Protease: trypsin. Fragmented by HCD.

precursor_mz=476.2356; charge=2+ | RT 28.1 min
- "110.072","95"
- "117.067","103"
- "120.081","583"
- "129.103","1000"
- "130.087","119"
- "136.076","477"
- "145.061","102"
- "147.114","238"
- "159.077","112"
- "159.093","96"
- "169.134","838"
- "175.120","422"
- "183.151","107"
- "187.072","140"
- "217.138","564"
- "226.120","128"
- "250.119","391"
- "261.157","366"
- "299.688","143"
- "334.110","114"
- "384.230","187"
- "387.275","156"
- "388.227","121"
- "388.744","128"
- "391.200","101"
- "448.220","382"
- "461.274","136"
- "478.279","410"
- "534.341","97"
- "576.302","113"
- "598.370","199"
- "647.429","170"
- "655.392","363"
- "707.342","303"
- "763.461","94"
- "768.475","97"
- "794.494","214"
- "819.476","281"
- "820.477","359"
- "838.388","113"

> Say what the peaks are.
147.114 y1
261.157 y2
461.274 y4
576.302 y5
707.342 y6
838.388 y7
129.103 y1-H2O
130.087 y1-NH3
217.138 a2

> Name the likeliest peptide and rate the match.
LMMDSINK
Conf.: 0.99

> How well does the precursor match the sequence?
By calculation the m/z is 476.2355, which means an error of +0.1 ppm.